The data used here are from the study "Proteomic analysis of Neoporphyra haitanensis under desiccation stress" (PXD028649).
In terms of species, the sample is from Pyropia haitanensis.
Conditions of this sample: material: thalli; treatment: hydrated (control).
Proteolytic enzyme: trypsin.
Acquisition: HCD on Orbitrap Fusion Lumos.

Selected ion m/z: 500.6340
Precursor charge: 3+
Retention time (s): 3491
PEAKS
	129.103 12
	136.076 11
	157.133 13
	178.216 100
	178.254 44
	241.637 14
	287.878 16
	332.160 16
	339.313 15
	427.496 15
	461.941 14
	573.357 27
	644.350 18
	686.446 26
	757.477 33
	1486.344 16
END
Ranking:
1. IAQPYAVALLELAK | 90%
Modifications: none; Calculated mass: 1498.8759 Da; Mass error: +2.8 ppm; Bonds covered: 4 of 13; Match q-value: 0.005; Order taken from the database: I1-A6, L10-K14
Annotation:
573.357: y5
686.446: y6 +L
757.477: y7 +A
644.350: b6
129.103: y1-H2O
157.133: a2
332.160: int(PYA)
136.076: immonium Y